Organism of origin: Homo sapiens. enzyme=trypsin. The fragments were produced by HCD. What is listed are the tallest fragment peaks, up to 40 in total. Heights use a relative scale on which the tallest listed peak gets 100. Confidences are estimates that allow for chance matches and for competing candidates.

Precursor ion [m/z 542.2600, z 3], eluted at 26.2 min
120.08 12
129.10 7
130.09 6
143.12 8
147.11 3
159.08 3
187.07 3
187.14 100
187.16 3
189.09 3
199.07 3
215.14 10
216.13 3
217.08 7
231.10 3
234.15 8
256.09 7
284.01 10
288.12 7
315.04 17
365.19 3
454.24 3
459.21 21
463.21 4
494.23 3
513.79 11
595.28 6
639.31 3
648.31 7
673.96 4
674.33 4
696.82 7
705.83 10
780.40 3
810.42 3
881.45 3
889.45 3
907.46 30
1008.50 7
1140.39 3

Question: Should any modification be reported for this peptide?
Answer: Negative.

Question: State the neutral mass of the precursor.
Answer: Take the m/z, subtract 1.00728, multiply what remains by 3, and you get 1623.758 Da.

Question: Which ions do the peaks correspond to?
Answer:
* 187.14 = a2
* 907.46 = y8
* 215.14 = b2
* 705.83 = y13(2+)
* 234.15 = y2
* 217.08 = DT internal
* 648.31 = y12(2+)
* 288.12 = TGE internal
* 1008.50 = y9
* 696.82 = y13-H2O(2+)
* 129.10 = y1-H2O
* 130.09 = y1-NH3
* 365.19 = y3
* 189.09 = DT-CO internal
* 639.31 = y12-H2O(2+)
* 187.07 = GE internal
* 889.45 = y8-H2O
* 159.08 = TG internal
* 147.11 = y1
* 216.13 = y2-H2O
* 231.10 = ET internal
* 199.07 = DT-H2O internal

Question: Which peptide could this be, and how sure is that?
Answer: TLDTGETPSETKMSK
Posterior probability: 90%
Other candidates: none found